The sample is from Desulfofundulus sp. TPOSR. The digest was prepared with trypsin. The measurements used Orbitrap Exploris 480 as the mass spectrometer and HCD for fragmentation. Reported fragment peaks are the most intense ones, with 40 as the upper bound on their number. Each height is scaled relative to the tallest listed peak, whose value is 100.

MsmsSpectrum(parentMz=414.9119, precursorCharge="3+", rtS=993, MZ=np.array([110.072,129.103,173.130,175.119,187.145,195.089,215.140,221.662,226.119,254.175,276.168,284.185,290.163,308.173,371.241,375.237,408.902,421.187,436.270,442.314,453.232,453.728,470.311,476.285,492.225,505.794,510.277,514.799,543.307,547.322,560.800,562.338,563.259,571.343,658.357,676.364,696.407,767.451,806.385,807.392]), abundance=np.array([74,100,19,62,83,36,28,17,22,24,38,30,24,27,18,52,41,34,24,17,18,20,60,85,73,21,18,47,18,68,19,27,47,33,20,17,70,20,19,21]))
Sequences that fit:
  TLRVPEATVTR | 0.99
Modified residues: none; Formula: C53H95N17O17; Theoretical neutral mass: 1241.7092 Da; Bonds covered: 10 of 10; Neutral mass: 1241.714 Da; Residues whose order the peaks leave open: none
Ion assignments:
- y1, 175.12
- a2, 187.15
- b2, 215.14
- y2, 276.17
- b5 2+, 284.19
- b3, 371.24
- y3, 375.24
- a4, 442.31
- b4, 470.31
- y4, 476.29
- y9-H2O 2+, 505.79
- y9 2+, 514.80
- y5, 547.32
- y10-H2O 2+, 562.34
- y10 2+, 571.34
- y6-H2O, 658.36
- y6, 676.36
- b6, 696.41
- b7, 767.45
Likely also present: HGLKVTLVDKAAMDR, 4+, precursor 414.23. Ions: b2 195.09, b3 308.17, y3 421.19, b4 436.27, y4 492.23, y5 563.26, y7 806.39